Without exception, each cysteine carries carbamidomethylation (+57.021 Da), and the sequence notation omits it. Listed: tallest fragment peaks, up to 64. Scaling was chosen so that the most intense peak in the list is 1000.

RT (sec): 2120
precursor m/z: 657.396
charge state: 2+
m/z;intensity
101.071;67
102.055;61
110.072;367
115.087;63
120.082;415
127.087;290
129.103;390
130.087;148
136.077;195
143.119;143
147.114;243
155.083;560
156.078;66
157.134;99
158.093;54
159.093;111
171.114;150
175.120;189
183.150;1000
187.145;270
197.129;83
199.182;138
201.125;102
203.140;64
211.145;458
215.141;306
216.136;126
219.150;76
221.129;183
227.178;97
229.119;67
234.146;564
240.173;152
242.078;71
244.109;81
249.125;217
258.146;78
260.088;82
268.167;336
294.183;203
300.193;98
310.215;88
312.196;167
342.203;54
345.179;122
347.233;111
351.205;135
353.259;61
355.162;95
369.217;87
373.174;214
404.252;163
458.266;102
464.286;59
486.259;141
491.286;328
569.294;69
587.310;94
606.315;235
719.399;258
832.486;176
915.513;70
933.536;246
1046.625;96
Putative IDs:
- LGPLTLLDSGISK (99%)
Modified residues: none; Formula: C59H104N14O19; Matched intensity: 44%; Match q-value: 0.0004; Residues whose order the peaks leave open: L1-G2
Peak annotations: {"y1-H2O": 129.103, "y1-NH3": 130.087, "a2": 143.119, "y1": 147.114, "b2": 171.114, "y2-H2O": 216.136, "y2": 234.146, "a3": 240.173, "int DSG-H2O": 242.078, "int SGI": 258.146, "int DSG": 260.088, "b3": 268.167, "int PLT-H2O": 294.183, "int PLT": 312.196, "int LLD": 342.203, "int SGIS": 345.179, "y3": 347.233, "int GPLT": 369.217, "int LDSG": 373.174, "y4": 404.252, "y9-H2O^2": 458.266, "b5-H2O": 464.286, "y5": 491.286, "y6": 606.315, "y7": 719.399, "y8": 832.486, "y9-H2O": 915.513, "y9": 933.536, "y10": 1046.625}

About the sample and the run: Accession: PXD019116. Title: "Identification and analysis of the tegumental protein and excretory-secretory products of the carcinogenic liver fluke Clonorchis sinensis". Species listed for the study: Rattus norvegicus and Clonorchis sinensis. Sample conditions: time: adult stage. The peptides come from proteins digested with trypsin. MS instrument: LTQ Orbitrap Elite.